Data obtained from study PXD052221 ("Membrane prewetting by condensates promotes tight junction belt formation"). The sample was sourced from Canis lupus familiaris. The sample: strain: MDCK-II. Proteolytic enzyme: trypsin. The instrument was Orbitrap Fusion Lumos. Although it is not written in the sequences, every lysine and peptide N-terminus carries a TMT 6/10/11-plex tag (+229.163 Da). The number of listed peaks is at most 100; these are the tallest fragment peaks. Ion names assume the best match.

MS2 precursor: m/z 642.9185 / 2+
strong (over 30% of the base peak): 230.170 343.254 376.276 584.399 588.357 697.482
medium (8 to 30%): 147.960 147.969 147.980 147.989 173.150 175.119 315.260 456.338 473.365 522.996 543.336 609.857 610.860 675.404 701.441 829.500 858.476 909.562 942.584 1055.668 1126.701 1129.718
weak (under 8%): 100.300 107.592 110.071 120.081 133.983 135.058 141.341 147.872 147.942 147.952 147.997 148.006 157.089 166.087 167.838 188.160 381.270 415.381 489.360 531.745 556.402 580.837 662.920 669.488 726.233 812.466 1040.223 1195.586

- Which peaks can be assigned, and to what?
  376.276 = y1; 588.357 = y3; 701.441 = y4; 829.500 = y5; 942.584 = y6; 343.254 = b1; 456.338 = b2; 584.399 = b3; 697.482 = b4; 909.562 = b6; 812.466 = y5-NH3; 315.260 = a1; 556.402 = a3; 669.488 = a4; 230.170 = cleaved tag

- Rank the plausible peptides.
  LLQLPDK (prob. 0.98)

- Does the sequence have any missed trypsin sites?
  No site was missed.

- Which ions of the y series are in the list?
  y1, y3, y4, y5 and y6.